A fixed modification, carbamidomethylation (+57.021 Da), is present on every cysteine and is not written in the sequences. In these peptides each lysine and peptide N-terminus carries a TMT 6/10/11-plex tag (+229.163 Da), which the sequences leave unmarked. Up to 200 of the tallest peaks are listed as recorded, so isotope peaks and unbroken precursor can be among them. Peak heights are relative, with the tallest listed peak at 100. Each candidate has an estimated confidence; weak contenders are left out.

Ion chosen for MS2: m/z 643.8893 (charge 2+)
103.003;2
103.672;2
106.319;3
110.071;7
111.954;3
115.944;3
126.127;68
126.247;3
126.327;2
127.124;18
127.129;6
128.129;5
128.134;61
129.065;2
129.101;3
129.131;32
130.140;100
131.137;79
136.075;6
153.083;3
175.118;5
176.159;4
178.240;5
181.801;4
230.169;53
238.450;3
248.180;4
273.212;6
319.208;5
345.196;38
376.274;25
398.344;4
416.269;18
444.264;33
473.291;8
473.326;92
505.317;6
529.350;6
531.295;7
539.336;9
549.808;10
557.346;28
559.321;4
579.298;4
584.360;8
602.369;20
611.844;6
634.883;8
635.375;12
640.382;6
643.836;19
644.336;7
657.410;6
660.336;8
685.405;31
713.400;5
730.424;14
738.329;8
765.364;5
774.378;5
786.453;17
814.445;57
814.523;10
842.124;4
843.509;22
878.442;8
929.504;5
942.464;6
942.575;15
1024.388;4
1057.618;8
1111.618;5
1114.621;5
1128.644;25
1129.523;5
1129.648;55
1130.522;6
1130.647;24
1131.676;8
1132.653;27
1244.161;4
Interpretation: DVLQEPK (confidence 0.99)
Mods: only the fixed ones; Molecular formula: C52[13C]8H101N11[15N]2O17; Monoisotopic mass: 1285.7647 Da; Share of listed intensity explained: 69%; Cleavages seen: 6 of 6; Protein match: Neprilysin (MME, A0ABI7WS94); Position in protein: 119-125; Taxon: Felis catus; Neutral mass: 1285.764 Da; Residues the ladder does not order: none
Peak assignments:
- y1, 376.274
- y2, 473.326
- y3, 602.369
- y4, 730.424
- y5, 843.509
- y6, 942.575
- b1, 345.196
- b2, 444.264
- b3, 557.346
- b4, 685.405
- b5, 814.445
- y3-H2O, 584.360
- y4-NH3, 713.400
- b3-H2O, 539.336
- a2, 416.269
- a3, 529.350
- a4, 657.410
- a5, 786.453
- precursor-H2O 2+, 634.883
- precursor-NH3 2+, 635.375
- intact tag, 230.169
- tag reporter, 126.127
- tag reporter, 127.124
- tag reporter, 127.129
- tag reporter, 128.129
- tag reporter, 128.134
- tag reporter, 129.131
- tag reporter, 130.140
- tag reporter, 131.137

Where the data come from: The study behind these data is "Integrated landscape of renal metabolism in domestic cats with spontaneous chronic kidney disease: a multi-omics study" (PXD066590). Biological source: Felis catus. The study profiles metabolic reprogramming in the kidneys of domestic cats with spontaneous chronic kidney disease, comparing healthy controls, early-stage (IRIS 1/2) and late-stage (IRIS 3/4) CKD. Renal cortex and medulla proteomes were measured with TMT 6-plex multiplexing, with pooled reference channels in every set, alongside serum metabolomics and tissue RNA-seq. Recorded for this sample: material: kidney cortex. Enzyme: trypsin. Run on Orbitrap Fusion Lumos.